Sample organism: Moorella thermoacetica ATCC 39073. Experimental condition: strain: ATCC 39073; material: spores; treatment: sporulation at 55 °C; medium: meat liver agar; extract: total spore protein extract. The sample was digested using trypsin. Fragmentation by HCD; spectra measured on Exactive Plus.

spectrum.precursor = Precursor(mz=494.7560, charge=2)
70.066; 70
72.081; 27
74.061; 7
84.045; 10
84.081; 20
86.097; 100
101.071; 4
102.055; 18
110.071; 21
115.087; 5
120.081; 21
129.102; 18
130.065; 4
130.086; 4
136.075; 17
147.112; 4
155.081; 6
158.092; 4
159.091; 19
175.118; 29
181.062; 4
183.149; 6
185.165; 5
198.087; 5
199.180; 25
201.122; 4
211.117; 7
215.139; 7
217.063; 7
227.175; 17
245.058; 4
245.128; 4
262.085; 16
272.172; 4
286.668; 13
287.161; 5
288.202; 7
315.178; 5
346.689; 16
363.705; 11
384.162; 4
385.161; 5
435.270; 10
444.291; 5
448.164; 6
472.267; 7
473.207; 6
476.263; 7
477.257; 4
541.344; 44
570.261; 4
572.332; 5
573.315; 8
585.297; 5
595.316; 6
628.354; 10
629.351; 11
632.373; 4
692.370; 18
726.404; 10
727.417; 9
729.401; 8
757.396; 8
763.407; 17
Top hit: M[Oxidation]NWPGVIR (99%)
Modified residues: oxidation on M1
Monoisotopic mass: 987.4960 Da
Error: +1.4 ppm
Share of listed intensity explained: 44%
Neutral mass: 987.497 Da
Peak identities:
70.066; 70 [imm. P]
72.081; 27 [imm. V]
74.061; 7 [?]
84.045; 10 [?]
84.081; 20 [?]
86.097; 100 [imm. L/I]
101.071; 4 [?]
102.055; 18 [?]
110.071; 21 [?]
115.087; 5 [?]
120.081; 21 [?]
129.102; 18 [?]
130.065; 4 [?]
130.086; 4 [?]
136.075; 17 [?]
147.112; 4 [?]
155.081; 6 [PG internal]
158.092; 4 [y1-17]
159.091; 19 [imm. W]
175.118; 29 [y1]
181.062; 4 [?]
183.149; 6 [?]
185.165; 5 [?]
198.087; 5 [b2-64]
199.180; 25 [?]
201.122; 4 [?]
211.117; 7 [?]
215.139; 7 [?]
217.063; 7 [?]
227.175; 17 [?]
245.058; 4 [b2-17]
245.128; 4 [?]
262.085; 16 [b2]
272.172; 4 [?]
286.668; 13 [?]
287.161; 5 [?]
288.202; 7 [y2]
315.178; 5 [?]
346.689; 16 [?]
363.705; 11 [?]
384.162; 4 [b3-64]
385.161; 5 [?]
435.270; 10 [?]
444.291; 5 [y4]
448.164; 6 [b3]
472.267; 7 [?]
473.207; 6 [?]
476.263; 7 [?]
477.257; 4 [?]
541.344; 44 [y5]
570.261; 4 [?]
572.332; 5 [?]
573.315; 8 [?]
585.297; 5 [?]
595.316; 6 [?]
628.354; 10 [?]
629.351; 11 [?]
632.373; 4 [?]
692.370; 18 [?]
726.404; 10 [?]
727.417; 9 [y6]
729.401; 8 [?]
757.396; 8 [?]
763.407; 17 [?]